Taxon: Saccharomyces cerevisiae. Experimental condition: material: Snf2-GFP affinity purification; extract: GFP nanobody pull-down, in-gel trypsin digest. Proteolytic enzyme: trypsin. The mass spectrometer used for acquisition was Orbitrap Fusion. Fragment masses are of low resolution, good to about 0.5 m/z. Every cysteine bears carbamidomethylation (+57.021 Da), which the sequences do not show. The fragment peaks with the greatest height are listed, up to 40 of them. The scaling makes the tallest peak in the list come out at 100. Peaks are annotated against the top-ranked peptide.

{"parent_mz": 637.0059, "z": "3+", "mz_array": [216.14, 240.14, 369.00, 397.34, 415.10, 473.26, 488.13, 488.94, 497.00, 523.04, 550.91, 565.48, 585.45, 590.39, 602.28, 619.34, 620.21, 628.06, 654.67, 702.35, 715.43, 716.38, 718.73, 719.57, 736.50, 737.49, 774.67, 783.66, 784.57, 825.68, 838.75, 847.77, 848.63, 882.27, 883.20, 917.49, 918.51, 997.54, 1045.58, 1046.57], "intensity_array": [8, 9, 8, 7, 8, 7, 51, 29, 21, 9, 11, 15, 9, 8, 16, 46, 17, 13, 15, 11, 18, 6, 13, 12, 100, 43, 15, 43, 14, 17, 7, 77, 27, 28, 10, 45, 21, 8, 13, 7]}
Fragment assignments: y3 397.34 | y6 736.50 | y6²⁺ 369.00 | y8²⁺ 497.00 | y11²⁺ 654.67 | y13²⁺ 783.66 | y14²⁺ 847.77 | y14³⁺ 565.48 | b2 216.14 | b4 473.26 | b5 602.28 | b6 715.43 | b8 917.49 | b9 1045.58 | b14²⁺ 825.68 | b14³⁺ 550.91 | b15²⁺ 882.27 | y13-H2O²⁺ 774.67 | y14-H2O²⁺ 838.75 | y13³⁺ or b9²⁺ 523.04 | b6 iso1 716.38 | y6 iso1 737.49 | b8 iso1 918.51 | b9 iso1 1046.57
Plausible peptides:
#1 SQKEEISDQKPIEHIK [confident]
Chemical formula: C82H137N23O29 | Calculated monoisotopic mass: 1907.9953 Da | Backbone bonds with an ion: 11 of 15 | Source protein: SWI/SNF complex subunit SWI3 (SWI3, P32591) | Position in protein: 639-654 | Organism: Saccharomyces cerevisiae | Order not shown by the fragments: S1-Q2, S7-D8, P11-E13